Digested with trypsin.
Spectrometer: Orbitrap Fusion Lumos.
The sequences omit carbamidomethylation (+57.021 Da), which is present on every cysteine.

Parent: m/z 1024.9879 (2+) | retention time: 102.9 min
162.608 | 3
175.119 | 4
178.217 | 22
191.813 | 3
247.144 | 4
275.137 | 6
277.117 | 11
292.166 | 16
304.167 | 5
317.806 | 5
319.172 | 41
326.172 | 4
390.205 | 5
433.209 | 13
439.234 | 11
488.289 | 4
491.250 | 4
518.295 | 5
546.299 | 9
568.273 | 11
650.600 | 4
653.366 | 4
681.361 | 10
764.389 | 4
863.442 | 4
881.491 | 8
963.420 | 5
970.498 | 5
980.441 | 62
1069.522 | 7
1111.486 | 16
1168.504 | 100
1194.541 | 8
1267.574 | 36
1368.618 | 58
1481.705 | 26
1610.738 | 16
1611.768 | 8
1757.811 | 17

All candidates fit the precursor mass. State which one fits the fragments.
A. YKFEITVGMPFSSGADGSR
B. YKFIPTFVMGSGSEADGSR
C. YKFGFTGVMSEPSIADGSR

Answer: A

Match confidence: 99%
Explained peaks: 175.119 is y1 | 319.172 is y3 | 980.441 is y10 | 1111.486 is y11 | 1168.504 is y12 | 1267.574 is y13 | 1368.618 is y14 | 1481.705 is y15 | 1610.738 is y16 | 1757.811 is y17 | 292.166 is b2 | 439.234 is b3 | 568.273 is b4 | 681.361 is b5 | 963.420 is y10-NH3 | 275.137 is b2-NH3 | 764.389 is b6-H2O | 653.366 is a5 | 277.117 is int FE | 390.205 is int FEI | 491.250 is int FEIT | 518.295 is int KFEI